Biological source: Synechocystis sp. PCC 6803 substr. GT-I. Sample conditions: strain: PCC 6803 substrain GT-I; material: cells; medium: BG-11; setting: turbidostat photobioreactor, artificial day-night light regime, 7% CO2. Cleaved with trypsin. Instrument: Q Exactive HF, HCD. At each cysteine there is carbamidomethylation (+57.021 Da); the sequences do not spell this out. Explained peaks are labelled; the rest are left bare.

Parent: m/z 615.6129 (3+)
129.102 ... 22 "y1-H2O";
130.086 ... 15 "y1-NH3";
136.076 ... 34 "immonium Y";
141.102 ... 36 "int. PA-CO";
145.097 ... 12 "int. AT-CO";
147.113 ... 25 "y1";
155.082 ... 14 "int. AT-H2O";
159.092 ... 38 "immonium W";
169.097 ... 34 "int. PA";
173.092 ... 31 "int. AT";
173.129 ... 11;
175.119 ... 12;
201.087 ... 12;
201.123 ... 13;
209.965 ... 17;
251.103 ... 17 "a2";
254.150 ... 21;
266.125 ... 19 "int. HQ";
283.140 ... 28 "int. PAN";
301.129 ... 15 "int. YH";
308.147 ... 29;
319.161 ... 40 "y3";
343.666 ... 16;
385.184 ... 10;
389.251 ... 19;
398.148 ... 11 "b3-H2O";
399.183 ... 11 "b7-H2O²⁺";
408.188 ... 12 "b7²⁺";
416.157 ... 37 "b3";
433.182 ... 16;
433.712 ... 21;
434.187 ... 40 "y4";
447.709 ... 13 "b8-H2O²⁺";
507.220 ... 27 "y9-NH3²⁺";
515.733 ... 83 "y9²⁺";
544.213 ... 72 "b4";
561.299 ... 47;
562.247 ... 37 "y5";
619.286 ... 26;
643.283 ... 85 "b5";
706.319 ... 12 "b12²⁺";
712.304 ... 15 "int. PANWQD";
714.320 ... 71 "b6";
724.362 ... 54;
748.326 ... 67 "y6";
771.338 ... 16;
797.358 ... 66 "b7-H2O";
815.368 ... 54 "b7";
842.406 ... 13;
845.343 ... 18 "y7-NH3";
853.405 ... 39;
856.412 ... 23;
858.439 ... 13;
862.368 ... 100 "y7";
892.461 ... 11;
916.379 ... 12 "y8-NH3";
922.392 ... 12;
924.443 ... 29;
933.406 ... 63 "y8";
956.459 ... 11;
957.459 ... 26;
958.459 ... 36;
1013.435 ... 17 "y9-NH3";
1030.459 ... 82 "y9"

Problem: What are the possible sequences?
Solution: DYHQVATPANWQDGDK
Confidence: 0.99

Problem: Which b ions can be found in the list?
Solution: b3, b4, b5, b6, b7 and b12.